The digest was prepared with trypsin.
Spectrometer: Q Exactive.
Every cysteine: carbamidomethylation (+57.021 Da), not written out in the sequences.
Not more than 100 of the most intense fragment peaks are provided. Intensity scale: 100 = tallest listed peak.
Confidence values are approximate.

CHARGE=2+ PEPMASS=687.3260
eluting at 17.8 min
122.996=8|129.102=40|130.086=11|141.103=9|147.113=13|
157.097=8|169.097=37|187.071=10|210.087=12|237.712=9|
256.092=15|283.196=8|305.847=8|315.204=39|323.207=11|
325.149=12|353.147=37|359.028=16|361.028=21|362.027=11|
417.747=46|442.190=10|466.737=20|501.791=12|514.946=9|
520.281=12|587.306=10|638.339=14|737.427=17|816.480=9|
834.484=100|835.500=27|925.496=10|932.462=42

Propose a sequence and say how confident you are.
EGSPAPPKQS(ph)PAK, confident, 99%

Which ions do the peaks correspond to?
y1 (147.113) | y3 (315.204) | y8 (932.462) | y8(2+) (466.737) | b2 (187.071) | b5 (442.190) | y1-18 (129.102) | y1-17 (130.086) | y7-98 (737.427) | y8-98 (834.484) | y8-98(2+) (417.747) | y10-98(2+) (501.791) | b3-18 (256.092) | b4-18 (353.147) | parent-98(2+) (638.339) | int(PA-28) (141.103) | int(PA) (169.097) | int(PPK) (323.207)